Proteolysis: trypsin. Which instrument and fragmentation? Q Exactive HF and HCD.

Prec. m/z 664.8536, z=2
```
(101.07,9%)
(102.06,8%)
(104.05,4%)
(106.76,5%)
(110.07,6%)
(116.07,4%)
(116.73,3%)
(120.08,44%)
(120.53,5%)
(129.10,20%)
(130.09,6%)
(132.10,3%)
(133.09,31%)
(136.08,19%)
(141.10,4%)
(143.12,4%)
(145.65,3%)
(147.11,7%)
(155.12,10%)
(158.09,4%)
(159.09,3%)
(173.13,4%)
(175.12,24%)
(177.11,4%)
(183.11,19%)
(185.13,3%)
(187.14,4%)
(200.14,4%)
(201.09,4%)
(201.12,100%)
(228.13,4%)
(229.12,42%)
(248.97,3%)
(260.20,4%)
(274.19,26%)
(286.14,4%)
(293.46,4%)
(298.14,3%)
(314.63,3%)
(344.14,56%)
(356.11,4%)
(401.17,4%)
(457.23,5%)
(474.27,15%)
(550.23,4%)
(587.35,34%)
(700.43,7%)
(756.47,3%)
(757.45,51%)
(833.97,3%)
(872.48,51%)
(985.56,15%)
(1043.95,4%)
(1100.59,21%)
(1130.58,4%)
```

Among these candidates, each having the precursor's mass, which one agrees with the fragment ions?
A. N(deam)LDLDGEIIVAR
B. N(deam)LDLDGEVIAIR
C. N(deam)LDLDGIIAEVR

Best fit: C
In terms of matched b and y ions, the counts are 9 for A, 9 for B and 12 for C.

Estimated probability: 98%
Assignments: 102.06 -> immonium E; 158.09 -> y1-NH3; 175.12 -> y1; 185.13 -> internal IA; 201.09 -> internal AE; 201.12 -> a2; 229.12 -> b2; 274.19 -> y2; 286.14 -> internal LDG; 344.14 -> b3; 401.17 -> internal DLDG; 457.23 -> b4; 474.27 -> y4; 587.35 -> y5; 700.43 -> y6; 757.45 -> y7; 872.48 -> y8; 985.56 -> y9; 1100.59 -> y10